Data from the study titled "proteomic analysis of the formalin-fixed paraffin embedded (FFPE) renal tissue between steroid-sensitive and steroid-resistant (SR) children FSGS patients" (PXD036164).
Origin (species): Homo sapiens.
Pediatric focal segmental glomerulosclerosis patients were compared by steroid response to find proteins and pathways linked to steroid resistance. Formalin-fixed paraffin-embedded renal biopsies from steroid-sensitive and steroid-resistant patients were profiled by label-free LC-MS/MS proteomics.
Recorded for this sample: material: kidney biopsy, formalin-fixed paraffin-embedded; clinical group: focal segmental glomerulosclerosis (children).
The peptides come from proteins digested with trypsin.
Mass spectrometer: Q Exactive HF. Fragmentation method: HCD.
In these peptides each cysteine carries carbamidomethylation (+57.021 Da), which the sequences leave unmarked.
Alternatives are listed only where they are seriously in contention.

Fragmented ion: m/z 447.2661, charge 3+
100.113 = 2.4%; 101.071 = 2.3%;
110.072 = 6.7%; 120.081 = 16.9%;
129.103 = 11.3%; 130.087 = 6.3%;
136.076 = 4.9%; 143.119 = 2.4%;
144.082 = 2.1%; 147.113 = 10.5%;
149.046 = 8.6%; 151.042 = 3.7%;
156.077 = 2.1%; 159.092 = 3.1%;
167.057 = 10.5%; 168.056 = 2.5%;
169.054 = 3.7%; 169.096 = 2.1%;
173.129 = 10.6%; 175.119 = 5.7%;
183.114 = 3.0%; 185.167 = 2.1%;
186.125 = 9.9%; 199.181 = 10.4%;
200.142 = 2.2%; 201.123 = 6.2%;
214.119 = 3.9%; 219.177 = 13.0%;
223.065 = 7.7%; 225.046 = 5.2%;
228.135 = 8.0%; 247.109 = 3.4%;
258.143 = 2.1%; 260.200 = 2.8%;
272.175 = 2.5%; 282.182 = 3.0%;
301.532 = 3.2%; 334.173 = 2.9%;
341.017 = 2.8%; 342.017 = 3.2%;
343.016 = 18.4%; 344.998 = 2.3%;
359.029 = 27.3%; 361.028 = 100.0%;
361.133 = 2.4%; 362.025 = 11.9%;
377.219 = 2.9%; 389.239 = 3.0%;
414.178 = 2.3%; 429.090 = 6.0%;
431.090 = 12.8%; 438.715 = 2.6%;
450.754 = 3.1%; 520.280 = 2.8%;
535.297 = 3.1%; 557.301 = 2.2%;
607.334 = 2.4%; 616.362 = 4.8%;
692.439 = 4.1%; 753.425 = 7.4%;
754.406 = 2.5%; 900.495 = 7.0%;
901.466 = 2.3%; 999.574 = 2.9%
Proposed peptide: ILNVFHELNLK (prob. 0.99)
Modified residues: none
Backbone bonds with an ion: 7 of 10
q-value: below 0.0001
Organism: Homo sapiens
Precursor neutral mass: 1338.776 Da
Stretches of unproven order: E7-N9
Peak annotations: 147.113 = y1; 260.200 = y2; 616.362 = y5; 753.425 = y6; 377.219 = y6++; 900.495 = y7; 450.754 = y7++; 999.574 = y8; 557.301 = y9++; 129.103 = y1-H2O; 130.087 = y1-NH3; 199.181 = a2; 110.072 = imm. H; 120.081 = imm. F